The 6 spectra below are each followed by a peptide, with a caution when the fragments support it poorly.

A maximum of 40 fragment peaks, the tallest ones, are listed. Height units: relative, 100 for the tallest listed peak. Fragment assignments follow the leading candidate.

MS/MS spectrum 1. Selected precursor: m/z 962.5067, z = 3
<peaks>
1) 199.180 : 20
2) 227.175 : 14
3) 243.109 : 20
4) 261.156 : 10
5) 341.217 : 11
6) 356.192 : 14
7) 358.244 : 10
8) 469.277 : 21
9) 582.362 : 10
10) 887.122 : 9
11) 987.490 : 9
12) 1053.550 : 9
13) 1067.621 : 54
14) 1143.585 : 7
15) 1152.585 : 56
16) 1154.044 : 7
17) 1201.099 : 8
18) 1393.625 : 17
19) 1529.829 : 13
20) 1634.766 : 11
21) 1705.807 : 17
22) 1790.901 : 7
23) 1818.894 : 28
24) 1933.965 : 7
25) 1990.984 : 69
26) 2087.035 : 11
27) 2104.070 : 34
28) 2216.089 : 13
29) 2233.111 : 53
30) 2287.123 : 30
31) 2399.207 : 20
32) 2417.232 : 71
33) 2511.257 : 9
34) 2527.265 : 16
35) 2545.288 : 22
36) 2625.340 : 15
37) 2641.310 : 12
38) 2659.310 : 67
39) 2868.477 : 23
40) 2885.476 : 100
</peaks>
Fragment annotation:
m/z 261.156: y2 +NK
m/z 1067.621: y10
m/z 1933.965: y18
m/z 1990.984: y19 +G
m/z 2104.070: y20 +I
m/z 2233.111: y21 +E
m/z 1152.585: y22++ +A
m/z 2417.232: y23 +L
m/z 2545.288: y24 +Q
m/z 887.122: y25+++ +N
m/z 227.175: b2 +LL
m/z 341.217: b3 +N
m/z 469.277: b4 +Q
m/z 582.362: b5 +L
m/z 1393.625: b13
m/z 1634.766: b15 +LQ
m/z 1705.807: b16 +A
m/z 1818.894: b17 +L
m/z 2625.340: b25
m/z 987.490: y19-NH3++
m/z 2087.035: y20-NH3
m/z 2216.089: y21-NH3
m/z 2287.123: y22-NH3
m/z 2527.265: y24-H2O
m/z 2641.310: y25-H2O
m/z 199.180: a2
m/z 1790.901: a17
m/z 243.109: NQ internal
m/z 356.192: LNQ internal
Ranking: {"LLNQLAEIGNSSDLQALPQGLANLLNK and a calcium ion in place of two protons (+37.947 Da), position not fixed by the fragments": "90%"}
Measured neutral mass: 2884.498 Da

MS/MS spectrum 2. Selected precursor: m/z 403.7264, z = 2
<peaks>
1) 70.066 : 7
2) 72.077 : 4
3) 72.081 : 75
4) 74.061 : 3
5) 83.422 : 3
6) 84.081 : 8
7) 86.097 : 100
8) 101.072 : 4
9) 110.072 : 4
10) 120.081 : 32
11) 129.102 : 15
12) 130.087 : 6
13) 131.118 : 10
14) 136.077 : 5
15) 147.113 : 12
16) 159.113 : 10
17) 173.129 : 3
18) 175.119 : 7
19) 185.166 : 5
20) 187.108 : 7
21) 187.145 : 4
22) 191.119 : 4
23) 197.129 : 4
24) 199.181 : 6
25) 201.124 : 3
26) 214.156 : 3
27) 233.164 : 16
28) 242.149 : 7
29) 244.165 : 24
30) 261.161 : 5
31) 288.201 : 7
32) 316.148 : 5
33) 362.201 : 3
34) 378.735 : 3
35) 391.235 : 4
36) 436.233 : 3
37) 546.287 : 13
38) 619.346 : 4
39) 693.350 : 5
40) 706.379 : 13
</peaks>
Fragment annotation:
m/z 147.113: y1 +K
m/z 244.165: y2 +P
m/z 391.235: y3 +F
m/z 619.346: y5 +DL
m/z 706.379: y6 +S
m/z 187.108: b2 +VS
m/z 129.102: y1-H2O
m/z 130.087: y1-NH3
m/z 159.113: a2
m/z 233.164: LF-CO internal
m/z 261.161: LF internal
m/z 316.148: SDL internal
m/z 70.066: imm(P)
m/z 72.081: imm(V)
m/z 84.081: imm(K-NH3)
m/z 86.097: imm(L/I)
m/z 120.081: imm(F)
Ranking: {"VSDLFPK isolated at M+1": "98%"}
Formula: C38H60N8O11 | Measured neutral mass: 805.438 Da (M+1 peak) | Order not shown by the fragments: D3-L4

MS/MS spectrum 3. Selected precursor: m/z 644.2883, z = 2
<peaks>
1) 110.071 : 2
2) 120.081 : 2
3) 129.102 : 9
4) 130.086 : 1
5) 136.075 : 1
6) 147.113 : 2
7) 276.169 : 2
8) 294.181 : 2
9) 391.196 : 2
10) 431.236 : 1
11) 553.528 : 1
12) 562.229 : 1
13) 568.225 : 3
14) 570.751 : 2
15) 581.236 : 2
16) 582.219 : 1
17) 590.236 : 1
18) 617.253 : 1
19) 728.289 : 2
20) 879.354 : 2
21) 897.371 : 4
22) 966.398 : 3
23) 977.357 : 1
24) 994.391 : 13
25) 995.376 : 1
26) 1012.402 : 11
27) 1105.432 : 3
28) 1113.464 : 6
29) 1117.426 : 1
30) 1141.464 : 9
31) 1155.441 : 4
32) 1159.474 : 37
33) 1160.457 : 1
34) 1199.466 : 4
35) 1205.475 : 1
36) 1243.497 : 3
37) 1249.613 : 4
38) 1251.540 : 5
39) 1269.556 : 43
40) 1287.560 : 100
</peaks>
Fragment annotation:
m/z 147.113: y1 +K
m/z 294.181: y2 +F
m/z 431.236: y3 +H
m/z 897.371: y7
m/z 1012.402: y8 +D
m/z 570.751: y9++ +K
m/z 276.169: b2 +FK
m/z 391.196: b3 +D
m/z 728.289: b6 +LGE(ca)
m/z 994.391: b8 +EH
m/z 1141.464: b9 +F
m/z 129.102: y1-H2O
m/z 130.086: y1-NH3
m/z 879.354: y7-H2O
m/z 995.376: y8-NH3
m/z 977.357: b8-NH3
m/z 562.229: b9-H2O++
m/z 966.398: a8
m/z 1113.464: a9
m/z 1287.560: prec
m/z 110.071: imm(H)
m/z 120.081: imm(F)
Ranking: {"FKDLGEEHFK and a calcium ion in place of two protons (+37.947 Da), position not fixed by the fragments": "90%"}
Measured neutral mass: 1286.562 Da

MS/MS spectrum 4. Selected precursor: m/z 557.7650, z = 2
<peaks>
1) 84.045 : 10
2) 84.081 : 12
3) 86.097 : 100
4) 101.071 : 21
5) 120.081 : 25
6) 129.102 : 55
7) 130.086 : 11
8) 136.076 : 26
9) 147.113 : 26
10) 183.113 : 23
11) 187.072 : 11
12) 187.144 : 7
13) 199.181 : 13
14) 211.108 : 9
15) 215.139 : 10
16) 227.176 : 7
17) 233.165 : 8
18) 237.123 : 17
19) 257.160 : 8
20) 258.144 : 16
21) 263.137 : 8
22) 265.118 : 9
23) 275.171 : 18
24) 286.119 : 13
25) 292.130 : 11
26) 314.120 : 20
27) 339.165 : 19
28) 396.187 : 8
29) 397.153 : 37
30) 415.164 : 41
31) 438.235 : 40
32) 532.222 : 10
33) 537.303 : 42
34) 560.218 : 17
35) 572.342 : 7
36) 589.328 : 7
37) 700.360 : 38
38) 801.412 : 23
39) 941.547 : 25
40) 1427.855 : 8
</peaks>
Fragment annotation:
m/z 147.113: y1 +K
m/z 275.171: y2 +Q
m/z 438.235: y3 +Y
m/z 537.303: y4 +V
m/z 700.360: y5 +Y
m/z 801.412: y6 +T
m/z 314.120: b3 +C(pyrocam)GL
m/z 415.164: b4 +T
m/z 129.102: y1-H2O
m/z 130.086: y1-NH3
m/z 257.160: y2-H2O
m/z 258.144: y2-NH3
m/z 397.153: b4-H2O
m/z 560.218: b5-H2O
m/z 286.119: a3
m/z 187.144: LT-CO internal
m/z 215.139: LT internal
m/z 237.123: TY-CO internal
m/z 263.137: YV internal
m/z 265.118: TY internal
m/z 292.130: YQ internal
m/z 84.045: imm(Q-NH3)
m/z 84.081: imm(K-NH3)
m/z 86.097: imm(L/I)
m/z 101.071: imm(Q)
m/z 136.076: imm(Y)
Ranking: {"C(pyrocam)GLTYVYQK": "70%"}
Measured neutral mass: 1113.515 Da

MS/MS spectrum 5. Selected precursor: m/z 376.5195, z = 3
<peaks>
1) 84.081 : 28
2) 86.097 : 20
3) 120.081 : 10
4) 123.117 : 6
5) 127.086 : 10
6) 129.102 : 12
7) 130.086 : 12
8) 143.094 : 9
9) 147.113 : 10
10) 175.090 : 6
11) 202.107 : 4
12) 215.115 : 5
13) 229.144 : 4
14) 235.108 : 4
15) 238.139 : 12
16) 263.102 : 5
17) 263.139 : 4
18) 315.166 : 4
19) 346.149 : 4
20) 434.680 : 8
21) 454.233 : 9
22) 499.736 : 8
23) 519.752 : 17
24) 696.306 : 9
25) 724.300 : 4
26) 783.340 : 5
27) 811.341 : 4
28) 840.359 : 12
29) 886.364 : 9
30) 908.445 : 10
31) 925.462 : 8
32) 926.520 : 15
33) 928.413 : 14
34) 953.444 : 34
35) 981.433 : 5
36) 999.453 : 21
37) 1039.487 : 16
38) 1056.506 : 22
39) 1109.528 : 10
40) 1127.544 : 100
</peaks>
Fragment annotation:
m/z 147.113: y1 +K
m/z 925.462: y8
m/z 1056.506: y9 +M
m/z 724.300: b6
m/z 811.341: b7 +S
m/z 981.433: b9 +GL
m/z 129.102: y1-H2O
m/z 130.086: y1-NH3
m/z 908.445: y8-NH3
m/z 454.233: y8-H2O++
m/z 1039.487: y9-NH3
m/z 519.752: y9-H2O++
m/z 175.090: a2
m/z 696.306: a6
m/z 783.340: a7
m/z 953.444: a9
m/z 1127.544: prec
m/z 84.081: imm(K-NH3)
m/z 86.097: imm(L/I)
Ranking: {"AMQLLESGLK plus a calcium ion in place of two protons (+37.947 Da), site not determined": "90%"}
Measured neutral mass: 1126.537 Da

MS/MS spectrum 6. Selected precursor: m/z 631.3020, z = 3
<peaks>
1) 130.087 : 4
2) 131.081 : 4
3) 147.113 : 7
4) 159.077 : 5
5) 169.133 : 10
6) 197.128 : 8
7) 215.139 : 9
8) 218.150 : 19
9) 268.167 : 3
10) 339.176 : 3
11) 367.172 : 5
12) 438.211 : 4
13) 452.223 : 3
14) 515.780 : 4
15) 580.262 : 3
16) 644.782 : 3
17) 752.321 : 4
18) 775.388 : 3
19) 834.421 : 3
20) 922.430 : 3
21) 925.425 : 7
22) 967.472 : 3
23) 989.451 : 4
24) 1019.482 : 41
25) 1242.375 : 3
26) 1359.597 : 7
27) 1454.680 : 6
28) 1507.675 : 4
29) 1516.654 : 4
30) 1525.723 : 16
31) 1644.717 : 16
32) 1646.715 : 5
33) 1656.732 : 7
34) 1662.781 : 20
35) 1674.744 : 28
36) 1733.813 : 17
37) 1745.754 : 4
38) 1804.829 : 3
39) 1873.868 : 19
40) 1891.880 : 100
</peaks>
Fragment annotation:
m/z 147.113: y1 +K
m/z 218.150: y2 +A
m/z 989.451: y9
m/z 1454.680: y13
m/z 1525.723: y14 +A
m/z 1662.781: y15 +H
m/z 1733.813: y16 +A
m/z 1804.829: y17 +A
m/z 159.077: b2 +SA
m/z 367.172: b4 +AH
m/z 438.211: b5 +A
m/z 775.388: b8 +SLH
m/z 452.223: b9++ +Q
m/z 644.782: b12++ +YAE(na)
m/z 1359.597: b13 +A
m/z 1674.744: b16 +LSD
m/z 1745.754: b17 +A
m/z 130.087: y1-NH3
m/z 1656.732: b16-H2O
m/z 131.081: a2
m/z 339.176: a4
m/z 1891.880: prec
Ranking: {"SAAHASLHQYAEALSDAK plus a sodium ion in place of a proton (+21.982 Da), site not determined": "90%"}
Measured neutral mass: 1890.884 Da

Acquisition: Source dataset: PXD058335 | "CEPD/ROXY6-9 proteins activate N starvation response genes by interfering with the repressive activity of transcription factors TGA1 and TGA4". The specimen is from Arabidopsis thaliana. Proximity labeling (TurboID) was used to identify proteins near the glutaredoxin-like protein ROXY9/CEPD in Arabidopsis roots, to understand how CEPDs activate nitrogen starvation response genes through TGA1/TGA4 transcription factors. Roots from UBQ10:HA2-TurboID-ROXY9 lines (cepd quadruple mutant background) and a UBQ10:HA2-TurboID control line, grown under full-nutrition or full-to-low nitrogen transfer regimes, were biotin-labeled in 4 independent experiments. Proteolytic enzyme: trypsin. Instrument for these spectra: Q Exactive HF. Processing: isotope clusters collapsed and converted to charge 1; other peaks left as measured.